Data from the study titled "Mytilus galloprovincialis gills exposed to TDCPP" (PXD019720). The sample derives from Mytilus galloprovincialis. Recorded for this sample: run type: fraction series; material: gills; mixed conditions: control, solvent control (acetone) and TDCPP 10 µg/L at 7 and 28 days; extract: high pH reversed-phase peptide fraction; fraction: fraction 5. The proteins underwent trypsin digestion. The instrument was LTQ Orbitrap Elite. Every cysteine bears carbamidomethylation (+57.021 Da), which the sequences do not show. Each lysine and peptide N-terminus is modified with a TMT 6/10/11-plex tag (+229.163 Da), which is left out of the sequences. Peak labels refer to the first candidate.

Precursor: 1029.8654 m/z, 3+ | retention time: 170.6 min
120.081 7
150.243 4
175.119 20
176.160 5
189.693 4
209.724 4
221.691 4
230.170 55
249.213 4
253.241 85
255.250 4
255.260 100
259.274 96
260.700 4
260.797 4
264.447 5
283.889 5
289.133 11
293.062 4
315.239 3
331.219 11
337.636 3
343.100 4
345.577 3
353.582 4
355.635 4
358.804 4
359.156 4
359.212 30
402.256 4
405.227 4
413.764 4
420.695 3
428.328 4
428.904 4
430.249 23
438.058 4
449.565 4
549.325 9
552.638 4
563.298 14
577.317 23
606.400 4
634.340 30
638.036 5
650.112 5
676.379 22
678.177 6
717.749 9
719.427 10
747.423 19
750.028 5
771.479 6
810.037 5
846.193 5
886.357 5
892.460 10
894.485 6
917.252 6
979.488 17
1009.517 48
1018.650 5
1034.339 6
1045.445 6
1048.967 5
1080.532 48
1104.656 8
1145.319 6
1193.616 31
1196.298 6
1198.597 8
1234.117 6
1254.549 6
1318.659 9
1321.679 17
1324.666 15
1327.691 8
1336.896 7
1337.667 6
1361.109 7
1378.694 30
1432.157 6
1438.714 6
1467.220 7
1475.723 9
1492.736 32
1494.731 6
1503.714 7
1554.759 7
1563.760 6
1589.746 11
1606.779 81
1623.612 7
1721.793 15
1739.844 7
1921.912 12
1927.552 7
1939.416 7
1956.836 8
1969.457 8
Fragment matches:
120.081 Imm-F
175.119 y1
230.170 cleaved tag
289.133 y2-17
331.219 a1
359.212 b1
402.256 a2
405.227 y3
430.249 b2
549.325 a3
563.298 y5
577.317 b3
634.340 b4
676.379 y6
719.427 a5
747.423 b5
892.460 y8
894.485 b6
979.488 y9
1009.517 b7
1080.532 y10
1193.616 y11
1321.679 y12
1378.694 y13
1475.723 y14-17
1492.736 y14
1589.746 y15-17
1606.779 y15
1721.793 y16
Best candidate: EAFGLFDKDNNGQITSSELGTVMR, very strong
Modified residues: only the fixed ones; Chemical formula: C128[13C]8H217N33[15N]2O44S; Theoretical neutral mass: 3086.5748 Da; Matched intensity: 49%; Bonds covered: 20 of 23; Measured neutral mass: 3086.574 Da; Order not shown by the fragments: S17-E18, G20-T21, V22-M23